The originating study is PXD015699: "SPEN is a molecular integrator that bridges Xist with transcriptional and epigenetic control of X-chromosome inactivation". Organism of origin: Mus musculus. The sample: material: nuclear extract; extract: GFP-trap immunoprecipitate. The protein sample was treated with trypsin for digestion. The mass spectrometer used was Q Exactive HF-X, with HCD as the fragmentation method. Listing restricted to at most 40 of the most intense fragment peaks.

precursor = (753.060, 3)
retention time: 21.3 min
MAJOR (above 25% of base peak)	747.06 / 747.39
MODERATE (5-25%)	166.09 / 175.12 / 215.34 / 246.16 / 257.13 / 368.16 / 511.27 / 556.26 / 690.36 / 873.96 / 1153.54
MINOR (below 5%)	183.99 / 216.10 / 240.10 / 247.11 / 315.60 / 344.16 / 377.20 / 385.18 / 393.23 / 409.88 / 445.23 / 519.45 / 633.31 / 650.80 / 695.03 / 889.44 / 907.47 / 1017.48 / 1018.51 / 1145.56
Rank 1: RAPADGRGPPARGGEPSRPEAR (about even)
Measured neutral mass: 2256.158 Da
Ion assignments: 175.12 (y1) | 246.16 (y2) | 690.36 (y13(2+)) | 873.96 (y17(2+)) | 511.27 (b5) | 633.31 (y12-NH3(2+)) | 747.06 (precursor-H2O(3+)) | 747.39 (precursor-NH3(3+))